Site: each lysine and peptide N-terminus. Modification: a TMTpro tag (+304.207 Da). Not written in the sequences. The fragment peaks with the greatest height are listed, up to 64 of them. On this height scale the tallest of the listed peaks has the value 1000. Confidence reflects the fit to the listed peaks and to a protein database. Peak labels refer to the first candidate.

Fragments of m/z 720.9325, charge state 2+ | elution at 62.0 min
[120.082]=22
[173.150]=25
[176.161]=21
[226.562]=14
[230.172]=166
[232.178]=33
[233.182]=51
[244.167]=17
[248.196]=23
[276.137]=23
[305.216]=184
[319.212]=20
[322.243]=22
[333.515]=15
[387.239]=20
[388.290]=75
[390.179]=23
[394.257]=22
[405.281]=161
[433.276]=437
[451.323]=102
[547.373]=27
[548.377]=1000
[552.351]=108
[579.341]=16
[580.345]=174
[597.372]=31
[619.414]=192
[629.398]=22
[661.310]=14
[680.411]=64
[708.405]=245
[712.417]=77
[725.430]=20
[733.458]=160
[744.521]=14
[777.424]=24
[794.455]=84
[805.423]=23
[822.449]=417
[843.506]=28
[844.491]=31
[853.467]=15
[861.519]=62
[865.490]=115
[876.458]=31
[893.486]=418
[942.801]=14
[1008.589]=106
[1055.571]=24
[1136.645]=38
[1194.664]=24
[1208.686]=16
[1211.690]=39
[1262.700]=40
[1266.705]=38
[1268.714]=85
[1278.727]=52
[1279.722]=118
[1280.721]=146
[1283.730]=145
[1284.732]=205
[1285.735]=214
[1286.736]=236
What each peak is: 451.32 is y1 +K, 548.38 is y2 +P, 619.41 is y3 +A, 733.46 is y4 +N, 861.52 is y5 +Q, 1008.59 is y6 +F, 433.28 is b1 +Q, 580.35 is b2 +F, 708.41 is b3 +Q, 822.45 is b4 +N, 893.49 is b5 +A, 844.49 is y5-17, 805.42 is b4-17, 876.46 is b5-17, 405.28 is a1, 552.35 is a2, 680.41 is a3, 794.46 is a4, 865.49 is a5, 712.42 is precursor-17^2+, 276.14 is int. FQ, 390.18 is int. FQN, 120.08 is immonium F, 305.22 is cleaved tag
Leading candidate: QFQNAPK (prob. 0.99)
Molecular formula: C53[13C]14H107N13[15N]4O17
Theoretical neutral mass: 1439.8382 Da
Explained intensity: 66%
Bond coverage: 6 of 6
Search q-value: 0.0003
Source protein: Copine-3 (Cpne3, Q8BT60)
Position in protein: 494-500
Observed mass: 1439.850 Da
Order not fixed by the main ion series: none

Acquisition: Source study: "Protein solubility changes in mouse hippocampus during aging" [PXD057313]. Source species: Mus musculus. Sample conditions: run type: fraction series; material: hippocampus; fraction: 1. The proteins had been digested by trypsin. Spectra were acquired by HCD fragmentation; the instrument was Orbitrap Exploris 480.